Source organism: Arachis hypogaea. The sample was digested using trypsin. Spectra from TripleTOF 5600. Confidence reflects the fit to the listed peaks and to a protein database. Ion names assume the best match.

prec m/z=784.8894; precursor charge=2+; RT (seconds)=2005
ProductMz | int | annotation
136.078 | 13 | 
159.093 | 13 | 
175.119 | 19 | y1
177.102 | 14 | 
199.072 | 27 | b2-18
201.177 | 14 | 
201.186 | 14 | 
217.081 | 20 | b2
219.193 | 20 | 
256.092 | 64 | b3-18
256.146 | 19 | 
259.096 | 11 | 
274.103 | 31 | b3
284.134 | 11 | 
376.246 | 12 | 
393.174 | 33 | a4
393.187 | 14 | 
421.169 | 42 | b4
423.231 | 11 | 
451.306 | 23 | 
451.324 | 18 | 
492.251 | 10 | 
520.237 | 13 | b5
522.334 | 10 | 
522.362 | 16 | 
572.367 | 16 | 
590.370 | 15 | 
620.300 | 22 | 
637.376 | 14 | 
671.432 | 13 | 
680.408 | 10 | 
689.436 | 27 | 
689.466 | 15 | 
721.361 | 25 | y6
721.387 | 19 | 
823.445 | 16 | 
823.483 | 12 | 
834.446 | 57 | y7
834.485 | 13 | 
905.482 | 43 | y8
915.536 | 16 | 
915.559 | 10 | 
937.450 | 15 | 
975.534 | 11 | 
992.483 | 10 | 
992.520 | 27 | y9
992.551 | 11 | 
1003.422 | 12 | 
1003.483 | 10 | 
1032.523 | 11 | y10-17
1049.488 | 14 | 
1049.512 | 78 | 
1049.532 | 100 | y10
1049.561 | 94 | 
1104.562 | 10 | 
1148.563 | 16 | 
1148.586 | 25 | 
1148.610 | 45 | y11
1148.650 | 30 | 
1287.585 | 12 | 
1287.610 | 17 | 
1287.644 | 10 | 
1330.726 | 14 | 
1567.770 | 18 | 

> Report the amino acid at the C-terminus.
That is arginine (R).

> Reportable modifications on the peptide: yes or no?
No reportable modification.

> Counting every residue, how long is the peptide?
15 residues in total.

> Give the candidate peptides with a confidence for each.
1. DTGFVGSALTSNMIR (high, 99%)

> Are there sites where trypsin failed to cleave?
No missed cleavages.